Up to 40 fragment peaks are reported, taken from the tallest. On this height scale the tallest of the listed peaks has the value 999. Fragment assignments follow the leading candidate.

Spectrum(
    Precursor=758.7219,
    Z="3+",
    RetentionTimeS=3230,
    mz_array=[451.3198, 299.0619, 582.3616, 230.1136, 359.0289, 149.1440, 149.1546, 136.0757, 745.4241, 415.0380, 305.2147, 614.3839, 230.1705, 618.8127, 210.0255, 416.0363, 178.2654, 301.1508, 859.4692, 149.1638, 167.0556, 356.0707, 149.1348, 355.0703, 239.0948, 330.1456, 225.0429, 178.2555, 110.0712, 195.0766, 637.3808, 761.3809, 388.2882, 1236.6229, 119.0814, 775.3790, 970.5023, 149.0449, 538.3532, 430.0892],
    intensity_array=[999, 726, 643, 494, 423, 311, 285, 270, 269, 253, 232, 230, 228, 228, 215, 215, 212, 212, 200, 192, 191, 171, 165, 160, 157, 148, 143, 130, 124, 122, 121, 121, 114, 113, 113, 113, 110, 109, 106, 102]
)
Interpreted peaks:
- y1, 451.3198
- y2, 582.3616
- b2, 230.1136
- imm. Y, 136.0757
- y3, 745.4241
- cleaved tag, 305.2147
- b3, 301.1508
- y4, 859.4692
- b7, 761.3809
- y5-NH3, 970.5023
Best hit: TQAPSYLQQNGVQNYMK(tmtpro)
Assignment confidence: strong, 90%
Calculated monoisotopic mass: 2273.1435 Da
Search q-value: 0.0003
Organism: Mus musculus
Precursor neutral mass: 2273.144 Da
Stretches of unproven order: T1-Q2, P4-L7, Q8-Q13

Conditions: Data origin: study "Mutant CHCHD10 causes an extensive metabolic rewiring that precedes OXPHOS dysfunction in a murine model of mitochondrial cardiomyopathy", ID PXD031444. Taxonomy: Mus musculus. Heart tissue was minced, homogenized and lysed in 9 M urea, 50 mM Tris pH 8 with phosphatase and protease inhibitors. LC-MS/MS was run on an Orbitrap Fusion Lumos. Recorded for this sample: material: heart. The digesting enzyme was trypsin. Instrument: Orbitrap Fusion Lumos, HCD.